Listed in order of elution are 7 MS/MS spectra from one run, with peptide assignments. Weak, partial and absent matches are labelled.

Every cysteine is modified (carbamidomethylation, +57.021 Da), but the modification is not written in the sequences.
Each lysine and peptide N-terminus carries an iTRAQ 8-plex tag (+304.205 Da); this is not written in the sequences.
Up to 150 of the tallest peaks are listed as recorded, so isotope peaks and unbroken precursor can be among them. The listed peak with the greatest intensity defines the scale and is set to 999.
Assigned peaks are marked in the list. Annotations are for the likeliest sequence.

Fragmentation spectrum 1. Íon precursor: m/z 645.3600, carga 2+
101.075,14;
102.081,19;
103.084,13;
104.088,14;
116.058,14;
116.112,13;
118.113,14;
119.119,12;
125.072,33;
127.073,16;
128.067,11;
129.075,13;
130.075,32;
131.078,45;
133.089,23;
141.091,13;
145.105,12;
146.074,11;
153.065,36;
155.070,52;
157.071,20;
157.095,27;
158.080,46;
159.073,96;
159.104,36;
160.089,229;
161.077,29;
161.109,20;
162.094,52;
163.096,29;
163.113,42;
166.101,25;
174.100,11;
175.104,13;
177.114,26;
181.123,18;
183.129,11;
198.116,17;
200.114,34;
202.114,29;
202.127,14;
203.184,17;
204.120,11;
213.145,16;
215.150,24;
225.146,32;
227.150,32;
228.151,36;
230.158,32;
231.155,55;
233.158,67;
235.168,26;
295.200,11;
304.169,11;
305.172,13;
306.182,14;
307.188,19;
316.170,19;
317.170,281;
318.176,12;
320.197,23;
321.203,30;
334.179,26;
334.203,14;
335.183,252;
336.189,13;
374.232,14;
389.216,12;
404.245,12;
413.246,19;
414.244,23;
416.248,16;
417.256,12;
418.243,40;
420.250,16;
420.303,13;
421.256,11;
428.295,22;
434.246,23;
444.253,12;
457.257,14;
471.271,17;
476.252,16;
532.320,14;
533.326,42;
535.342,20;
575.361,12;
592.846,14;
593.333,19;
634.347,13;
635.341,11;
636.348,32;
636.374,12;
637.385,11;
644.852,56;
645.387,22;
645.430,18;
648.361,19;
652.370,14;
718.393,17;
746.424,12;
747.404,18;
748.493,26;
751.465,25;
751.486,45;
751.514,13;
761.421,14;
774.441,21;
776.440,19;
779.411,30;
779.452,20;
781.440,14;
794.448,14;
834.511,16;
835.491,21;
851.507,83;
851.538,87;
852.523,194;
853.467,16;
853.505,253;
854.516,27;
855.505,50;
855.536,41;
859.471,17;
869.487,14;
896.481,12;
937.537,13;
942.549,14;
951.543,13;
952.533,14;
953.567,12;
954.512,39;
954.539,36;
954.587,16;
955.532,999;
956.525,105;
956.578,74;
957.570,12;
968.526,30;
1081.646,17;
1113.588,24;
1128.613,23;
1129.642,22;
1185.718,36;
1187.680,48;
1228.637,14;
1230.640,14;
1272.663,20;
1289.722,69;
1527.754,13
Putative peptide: none found

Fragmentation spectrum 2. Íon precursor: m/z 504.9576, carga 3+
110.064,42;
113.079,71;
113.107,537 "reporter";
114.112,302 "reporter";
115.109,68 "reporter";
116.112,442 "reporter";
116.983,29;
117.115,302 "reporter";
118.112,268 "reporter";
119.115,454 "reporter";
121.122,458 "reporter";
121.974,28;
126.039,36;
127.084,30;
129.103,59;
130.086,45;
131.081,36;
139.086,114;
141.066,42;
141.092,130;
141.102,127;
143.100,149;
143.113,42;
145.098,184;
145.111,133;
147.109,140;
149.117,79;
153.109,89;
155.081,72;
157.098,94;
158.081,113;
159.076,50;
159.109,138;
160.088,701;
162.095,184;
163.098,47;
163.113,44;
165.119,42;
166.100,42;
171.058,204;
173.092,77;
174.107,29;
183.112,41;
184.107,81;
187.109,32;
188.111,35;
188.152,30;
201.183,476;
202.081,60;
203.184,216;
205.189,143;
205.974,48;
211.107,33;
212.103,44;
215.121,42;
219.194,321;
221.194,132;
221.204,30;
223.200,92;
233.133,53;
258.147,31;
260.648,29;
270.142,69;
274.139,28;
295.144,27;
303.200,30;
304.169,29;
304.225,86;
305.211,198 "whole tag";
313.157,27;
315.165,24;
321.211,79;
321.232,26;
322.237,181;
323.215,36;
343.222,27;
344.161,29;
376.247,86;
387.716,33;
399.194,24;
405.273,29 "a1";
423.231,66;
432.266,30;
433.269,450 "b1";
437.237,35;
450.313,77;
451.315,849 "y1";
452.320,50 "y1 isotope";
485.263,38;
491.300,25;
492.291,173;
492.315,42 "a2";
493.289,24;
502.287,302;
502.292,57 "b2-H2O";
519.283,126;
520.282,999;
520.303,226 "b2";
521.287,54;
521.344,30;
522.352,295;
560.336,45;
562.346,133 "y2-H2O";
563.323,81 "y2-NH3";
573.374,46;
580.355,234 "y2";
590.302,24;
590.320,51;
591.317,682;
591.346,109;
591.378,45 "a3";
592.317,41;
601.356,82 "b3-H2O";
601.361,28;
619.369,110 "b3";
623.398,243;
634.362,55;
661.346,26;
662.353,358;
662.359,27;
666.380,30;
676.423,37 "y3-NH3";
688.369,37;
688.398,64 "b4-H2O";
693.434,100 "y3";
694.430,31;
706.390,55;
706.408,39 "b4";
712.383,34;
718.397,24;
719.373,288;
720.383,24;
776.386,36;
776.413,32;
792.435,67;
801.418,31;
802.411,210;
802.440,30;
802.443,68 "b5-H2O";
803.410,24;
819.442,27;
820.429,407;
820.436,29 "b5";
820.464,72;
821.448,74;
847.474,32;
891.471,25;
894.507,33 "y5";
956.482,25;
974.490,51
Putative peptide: QSVSNLEK (90%)
Theoretical neutral mass: 1511.8769 Da | Source protein: Myosin-9 (Myh9, Q8VDD5) | Organism: Mus musculus

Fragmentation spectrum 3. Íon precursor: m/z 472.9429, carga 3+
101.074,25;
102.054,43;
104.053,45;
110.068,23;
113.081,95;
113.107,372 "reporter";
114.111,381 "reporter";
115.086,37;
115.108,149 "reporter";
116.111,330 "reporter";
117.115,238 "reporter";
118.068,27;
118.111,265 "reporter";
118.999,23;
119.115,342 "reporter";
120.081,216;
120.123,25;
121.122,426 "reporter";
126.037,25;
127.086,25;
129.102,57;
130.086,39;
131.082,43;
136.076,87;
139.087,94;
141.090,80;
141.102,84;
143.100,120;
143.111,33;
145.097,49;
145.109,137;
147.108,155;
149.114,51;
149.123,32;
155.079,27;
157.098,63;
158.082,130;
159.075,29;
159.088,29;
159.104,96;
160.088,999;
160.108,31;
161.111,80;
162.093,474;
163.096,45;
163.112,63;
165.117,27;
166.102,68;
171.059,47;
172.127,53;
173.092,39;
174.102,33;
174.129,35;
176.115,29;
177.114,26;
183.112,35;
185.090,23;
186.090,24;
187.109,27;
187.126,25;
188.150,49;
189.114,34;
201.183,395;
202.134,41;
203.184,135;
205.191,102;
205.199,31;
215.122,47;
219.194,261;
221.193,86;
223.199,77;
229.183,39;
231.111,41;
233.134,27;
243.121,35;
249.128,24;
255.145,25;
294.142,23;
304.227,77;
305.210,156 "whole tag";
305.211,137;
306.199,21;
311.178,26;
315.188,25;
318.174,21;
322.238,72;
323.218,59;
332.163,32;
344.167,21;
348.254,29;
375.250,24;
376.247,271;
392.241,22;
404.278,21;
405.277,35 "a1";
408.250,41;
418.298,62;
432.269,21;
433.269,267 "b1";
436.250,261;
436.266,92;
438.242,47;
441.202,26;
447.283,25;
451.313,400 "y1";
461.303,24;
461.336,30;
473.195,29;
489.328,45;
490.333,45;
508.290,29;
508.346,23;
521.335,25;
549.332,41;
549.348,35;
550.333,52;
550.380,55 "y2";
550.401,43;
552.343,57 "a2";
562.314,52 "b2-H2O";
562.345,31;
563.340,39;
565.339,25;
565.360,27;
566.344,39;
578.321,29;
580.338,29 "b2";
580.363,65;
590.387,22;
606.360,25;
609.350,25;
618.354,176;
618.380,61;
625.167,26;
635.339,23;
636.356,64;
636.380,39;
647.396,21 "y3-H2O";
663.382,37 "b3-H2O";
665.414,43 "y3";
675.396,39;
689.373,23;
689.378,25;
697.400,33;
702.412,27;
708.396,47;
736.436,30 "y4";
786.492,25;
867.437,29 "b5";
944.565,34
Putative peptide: QFTADVK (85%)
Theoretical neutral mass: 1415.8234 Da | Source protein: Protein SGT1 homolog (Sugt1, Q9CX34) | Organism: Mus musculus

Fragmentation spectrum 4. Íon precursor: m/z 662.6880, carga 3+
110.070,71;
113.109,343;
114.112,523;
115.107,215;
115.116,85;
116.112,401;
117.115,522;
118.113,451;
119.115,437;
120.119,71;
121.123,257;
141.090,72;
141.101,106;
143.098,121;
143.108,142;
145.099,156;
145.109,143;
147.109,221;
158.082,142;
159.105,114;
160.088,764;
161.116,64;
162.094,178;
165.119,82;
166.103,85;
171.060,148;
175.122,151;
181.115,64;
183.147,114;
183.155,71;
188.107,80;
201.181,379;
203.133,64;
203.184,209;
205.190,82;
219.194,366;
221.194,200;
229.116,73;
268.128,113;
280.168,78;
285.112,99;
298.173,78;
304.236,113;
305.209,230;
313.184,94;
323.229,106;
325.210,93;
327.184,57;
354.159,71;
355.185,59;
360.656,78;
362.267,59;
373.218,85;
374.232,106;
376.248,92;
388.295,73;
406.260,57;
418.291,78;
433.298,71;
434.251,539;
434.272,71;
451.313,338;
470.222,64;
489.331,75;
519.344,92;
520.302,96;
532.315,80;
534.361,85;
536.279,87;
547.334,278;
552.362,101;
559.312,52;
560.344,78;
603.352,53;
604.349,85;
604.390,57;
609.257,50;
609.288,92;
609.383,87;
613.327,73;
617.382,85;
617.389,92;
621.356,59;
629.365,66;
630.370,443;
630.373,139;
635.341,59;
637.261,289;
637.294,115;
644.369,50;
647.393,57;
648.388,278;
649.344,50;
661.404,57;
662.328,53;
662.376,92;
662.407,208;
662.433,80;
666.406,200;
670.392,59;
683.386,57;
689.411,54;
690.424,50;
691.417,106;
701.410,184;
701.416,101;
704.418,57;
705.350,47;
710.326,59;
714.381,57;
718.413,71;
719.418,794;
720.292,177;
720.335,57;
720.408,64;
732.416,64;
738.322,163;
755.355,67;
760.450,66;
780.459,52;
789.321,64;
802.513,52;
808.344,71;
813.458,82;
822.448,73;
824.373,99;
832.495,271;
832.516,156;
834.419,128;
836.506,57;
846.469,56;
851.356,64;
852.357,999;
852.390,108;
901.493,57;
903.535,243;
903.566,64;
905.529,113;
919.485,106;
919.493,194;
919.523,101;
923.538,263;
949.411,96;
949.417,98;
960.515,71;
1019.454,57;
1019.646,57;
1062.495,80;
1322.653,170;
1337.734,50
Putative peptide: unidentified

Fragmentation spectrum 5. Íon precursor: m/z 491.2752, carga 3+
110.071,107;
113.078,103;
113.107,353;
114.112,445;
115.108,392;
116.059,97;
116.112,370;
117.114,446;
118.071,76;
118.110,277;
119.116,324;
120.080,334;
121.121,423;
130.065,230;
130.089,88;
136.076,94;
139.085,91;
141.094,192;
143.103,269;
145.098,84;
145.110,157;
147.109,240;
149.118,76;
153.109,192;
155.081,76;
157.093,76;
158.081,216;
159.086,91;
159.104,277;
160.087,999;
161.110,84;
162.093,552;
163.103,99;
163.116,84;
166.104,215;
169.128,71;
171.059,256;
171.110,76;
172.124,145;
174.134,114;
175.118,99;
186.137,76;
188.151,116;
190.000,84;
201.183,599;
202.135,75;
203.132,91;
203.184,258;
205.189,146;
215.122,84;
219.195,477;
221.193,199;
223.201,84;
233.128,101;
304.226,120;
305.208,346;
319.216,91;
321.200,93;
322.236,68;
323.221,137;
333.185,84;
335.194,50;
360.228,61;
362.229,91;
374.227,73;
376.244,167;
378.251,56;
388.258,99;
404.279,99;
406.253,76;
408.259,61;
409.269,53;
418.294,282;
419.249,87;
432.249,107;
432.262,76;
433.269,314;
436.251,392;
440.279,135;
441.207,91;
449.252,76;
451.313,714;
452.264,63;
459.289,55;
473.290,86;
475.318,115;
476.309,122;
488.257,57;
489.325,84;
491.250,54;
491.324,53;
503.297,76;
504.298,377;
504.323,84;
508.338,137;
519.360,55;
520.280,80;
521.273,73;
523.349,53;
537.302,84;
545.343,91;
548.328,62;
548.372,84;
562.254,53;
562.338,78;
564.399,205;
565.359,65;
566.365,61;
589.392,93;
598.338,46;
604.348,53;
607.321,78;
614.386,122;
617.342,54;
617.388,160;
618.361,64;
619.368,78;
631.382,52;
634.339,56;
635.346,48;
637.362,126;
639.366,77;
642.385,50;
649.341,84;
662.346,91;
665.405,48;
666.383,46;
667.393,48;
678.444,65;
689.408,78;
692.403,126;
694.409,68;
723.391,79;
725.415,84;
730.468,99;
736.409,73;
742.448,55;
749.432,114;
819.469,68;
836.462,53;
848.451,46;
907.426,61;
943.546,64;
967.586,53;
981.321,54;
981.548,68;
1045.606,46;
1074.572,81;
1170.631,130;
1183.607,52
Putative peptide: no peptide assigned

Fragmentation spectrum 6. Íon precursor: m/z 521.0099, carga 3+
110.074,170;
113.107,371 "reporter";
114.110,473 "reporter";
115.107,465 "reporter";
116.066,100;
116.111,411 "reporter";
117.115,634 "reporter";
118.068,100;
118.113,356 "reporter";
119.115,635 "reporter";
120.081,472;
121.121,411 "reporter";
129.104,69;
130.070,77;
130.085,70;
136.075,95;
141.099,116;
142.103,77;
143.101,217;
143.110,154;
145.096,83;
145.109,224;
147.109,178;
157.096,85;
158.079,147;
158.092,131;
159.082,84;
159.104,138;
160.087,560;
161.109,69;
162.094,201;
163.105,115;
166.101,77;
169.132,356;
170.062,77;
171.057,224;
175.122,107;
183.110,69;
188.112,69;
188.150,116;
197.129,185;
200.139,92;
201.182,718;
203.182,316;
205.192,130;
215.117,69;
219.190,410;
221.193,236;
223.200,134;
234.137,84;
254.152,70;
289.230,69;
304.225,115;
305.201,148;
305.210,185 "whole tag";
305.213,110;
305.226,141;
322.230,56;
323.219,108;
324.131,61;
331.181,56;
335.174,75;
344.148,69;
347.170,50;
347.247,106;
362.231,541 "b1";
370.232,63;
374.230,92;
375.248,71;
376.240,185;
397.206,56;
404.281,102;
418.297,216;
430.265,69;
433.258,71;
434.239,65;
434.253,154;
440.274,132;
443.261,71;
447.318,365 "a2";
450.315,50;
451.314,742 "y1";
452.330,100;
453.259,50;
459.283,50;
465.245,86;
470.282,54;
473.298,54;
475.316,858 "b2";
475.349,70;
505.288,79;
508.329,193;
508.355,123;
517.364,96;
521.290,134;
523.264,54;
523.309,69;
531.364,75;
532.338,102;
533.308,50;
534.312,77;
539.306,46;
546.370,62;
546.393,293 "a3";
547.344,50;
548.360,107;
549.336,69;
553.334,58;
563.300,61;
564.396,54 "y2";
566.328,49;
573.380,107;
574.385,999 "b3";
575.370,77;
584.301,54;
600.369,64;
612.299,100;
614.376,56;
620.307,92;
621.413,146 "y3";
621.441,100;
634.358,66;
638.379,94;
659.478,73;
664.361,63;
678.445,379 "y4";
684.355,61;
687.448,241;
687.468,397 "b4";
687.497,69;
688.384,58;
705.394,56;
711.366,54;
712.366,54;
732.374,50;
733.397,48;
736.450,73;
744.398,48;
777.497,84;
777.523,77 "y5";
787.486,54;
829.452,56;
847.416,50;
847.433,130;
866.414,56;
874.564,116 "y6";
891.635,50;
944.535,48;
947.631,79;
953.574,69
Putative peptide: GLVLPVGGIK (98%)
Theoretical neutral mass: 1560.0224 Da | Source protein: Lon protease homolog 2, peroxisomal (Lonp2, Q9DBN5) | Organism: Mus musculus

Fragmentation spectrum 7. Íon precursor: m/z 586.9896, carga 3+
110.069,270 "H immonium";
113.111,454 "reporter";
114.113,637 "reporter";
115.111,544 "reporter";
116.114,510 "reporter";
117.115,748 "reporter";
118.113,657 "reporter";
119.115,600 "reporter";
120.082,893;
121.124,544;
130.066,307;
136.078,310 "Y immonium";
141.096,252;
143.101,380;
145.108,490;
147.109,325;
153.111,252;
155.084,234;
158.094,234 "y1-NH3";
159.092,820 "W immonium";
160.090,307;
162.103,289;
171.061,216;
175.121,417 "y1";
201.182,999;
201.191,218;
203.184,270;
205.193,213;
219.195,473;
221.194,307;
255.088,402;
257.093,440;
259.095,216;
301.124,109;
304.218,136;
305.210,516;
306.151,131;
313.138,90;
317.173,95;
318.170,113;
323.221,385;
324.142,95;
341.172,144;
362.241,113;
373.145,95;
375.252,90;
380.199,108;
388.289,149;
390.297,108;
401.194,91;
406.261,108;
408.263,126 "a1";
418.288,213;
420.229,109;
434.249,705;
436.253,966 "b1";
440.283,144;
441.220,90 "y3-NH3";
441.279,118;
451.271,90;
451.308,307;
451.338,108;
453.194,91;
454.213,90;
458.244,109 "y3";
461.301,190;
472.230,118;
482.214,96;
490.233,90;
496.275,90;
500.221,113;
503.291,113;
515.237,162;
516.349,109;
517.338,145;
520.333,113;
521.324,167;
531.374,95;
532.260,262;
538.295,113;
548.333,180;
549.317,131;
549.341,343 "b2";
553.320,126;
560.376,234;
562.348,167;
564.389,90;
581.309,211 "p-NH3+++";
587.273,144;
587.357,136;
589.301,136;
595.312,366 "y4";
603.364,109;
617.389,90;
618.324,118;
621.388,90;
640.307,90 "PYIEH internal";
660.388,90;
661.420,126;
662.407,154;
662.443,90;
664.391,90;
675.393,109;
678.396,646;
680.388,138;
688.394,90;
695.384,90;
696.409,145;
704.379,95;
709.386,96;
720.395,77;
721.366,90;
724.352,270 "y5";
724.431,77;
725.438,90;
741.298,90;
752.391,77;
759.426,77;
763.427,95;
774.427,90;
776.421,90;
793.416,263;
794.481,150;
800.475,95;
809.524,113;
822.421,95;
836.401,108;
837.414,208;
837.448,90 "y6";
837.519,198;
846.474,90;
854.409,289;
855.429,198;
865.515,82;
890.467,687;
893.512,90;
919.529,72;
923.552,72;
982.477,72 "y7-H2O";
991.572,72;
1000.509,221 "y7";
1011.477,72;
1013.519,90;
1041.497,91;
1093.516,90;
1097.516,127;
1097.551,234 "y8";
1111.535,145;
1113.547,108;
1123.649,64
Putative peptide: MLIPYIEHWPR (85%)
Theoretical neutral mass: 1757.9594 Da | Source protein: Ubiquinone biosynthesis protein COQ9, mitochondrial (Coq9, Q8K1Z0) | Organism: Mus musculus

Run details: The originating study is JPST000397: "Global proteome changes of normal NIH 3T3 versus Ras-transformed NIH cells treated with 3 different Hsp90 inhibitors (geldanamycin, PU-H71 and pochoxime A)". This one is from Mus musculus. Proteins were cut into peptides with trypsin. The peptides were measured on TripleTOF 5600.